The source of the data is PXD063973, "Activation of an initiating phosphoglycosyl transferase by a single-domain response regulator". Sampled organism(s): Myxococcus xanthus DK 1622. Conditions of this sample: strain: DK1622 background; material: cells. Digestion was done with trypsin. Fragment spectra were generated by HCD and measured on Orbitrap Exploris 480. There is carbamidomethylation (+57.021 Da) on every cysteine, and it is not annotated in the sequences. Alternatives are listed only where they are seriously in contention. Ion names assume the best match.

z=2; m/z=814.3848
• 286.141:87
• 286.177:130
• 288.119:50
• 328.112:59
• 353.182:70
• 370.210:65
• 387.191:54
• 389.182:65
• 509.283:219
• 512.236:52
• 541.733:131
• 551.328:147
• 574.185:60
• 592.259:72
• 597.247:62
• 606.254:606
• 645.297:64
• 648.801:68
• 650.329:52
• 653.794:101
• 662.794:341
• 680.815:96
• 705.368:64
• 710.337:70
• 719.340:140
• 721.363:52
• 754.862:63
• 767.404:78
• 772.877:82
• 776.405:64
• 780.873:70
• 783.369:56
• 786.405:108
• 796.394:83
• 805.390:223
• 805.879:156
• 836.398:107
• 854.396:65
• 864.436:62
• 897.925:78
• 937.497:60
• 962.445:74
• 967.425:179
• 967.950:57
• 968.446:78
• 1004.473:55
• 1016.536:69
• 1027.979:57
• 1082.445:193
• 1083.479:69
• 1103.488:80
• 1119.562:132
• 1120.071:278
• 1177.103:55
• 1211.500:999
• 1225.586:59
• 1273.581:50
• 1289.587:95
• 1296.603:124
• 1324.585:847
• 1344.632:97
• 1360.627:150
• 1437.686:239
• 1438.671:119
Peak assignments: 509.28 b5, 721.36 b7, 836.40 b8, 967.43 b9, 1082.45 b10, 541.73 b10²⁺, 1211.50 b11, 606.25 b11²⁺, 1324.59 b12, 662.79 b12²⁺, 1437.69 b13, 719.34 b13²⁺, 754.86 b14²⁺, 286.18 y3-H2O, 597.25 b11-H2O²⁺, 653.79 b12-H2O²⁺, 710.34 b13-H2O²⁺, 805.39 precursor-H2O²⁺, 805.88 precursor-NH3²⁺, 328.11 internal PDD, 353.18 internal GPPT, 574.19 internal PDDMD
Assignment: RGPPTPDDMDELLAT 99%
Formula: C68H110N18O26S
Error: -0.5 ppm
Cleavages seen: 9 of 14
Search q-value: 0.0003
Protein: Cyclic nucleotide-binding domain protein (MXAN_6248, Q1CYZ6)
Location: 321-335
Organism: Myxococcus xanthus
Order taken from the database: R1-T5, P6-D7